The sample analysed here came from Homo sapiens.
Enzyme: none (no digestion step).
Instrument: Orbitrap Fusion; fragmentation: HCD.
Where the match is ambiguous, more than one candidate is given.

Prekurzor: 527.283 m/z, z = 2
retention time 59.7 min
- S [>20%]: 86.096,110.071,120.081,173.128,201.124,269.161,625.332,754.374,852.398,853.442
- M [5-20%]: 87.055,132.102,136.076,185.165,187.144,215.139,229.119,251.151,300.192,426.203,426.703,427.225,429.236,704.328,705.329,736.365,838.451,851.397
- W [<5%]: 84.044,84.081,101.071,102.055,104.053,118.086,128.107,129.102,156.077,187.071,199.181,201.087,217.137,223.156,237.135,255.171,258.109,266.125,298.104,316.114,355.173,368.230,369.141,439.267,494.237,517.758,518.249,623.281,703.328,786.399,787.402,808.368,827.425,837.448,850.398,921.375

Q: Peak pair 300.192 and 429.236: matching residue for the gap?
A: The gap comes to 129.044. The residue that fits is glutamate (E), residue mass 129.043.

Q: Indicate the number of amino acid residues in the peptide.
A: 10 residues in total.

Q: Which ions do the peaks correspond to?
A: 84.044 -> Imm-E-18, 86.096 -> Imm-L/I, 102.055 -> Imm-E, 110.071 -> Imm-H, 132.102 -> y1, 173.128 -> a2, 187.071 -> internal EG, 201.087 -> internal EA, 201.124 -> b2, 229.119 -> internal VE, 237.135 -> internal VH, 251.151 -> y2-18, 258.109 -> internal GEA, 269.161 -> y2, 298.104 -> internal EGE-18, 300.192 -> b3, 316.114 -> internal EGE, 368.230 -> y3, 427.225 -> y8^2, 429.236 -> b4, 439.267 -> y4, 625.332 -> y6, 736.365 -> y7-18, 754.374 -> y7, 853.442 -> y8

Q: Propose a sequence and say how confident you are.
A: SLVEGEAVHL - confident, 99%

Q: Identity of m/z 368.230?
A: The ion observed at m/z 368.230 is y3. It represents the last 3 residues (VHL), charge 1+.

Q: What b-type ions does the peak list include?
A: b2, b3 and b4.

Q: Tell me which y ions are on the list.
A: y1, y2, y3, y4, y6, y7 and y8.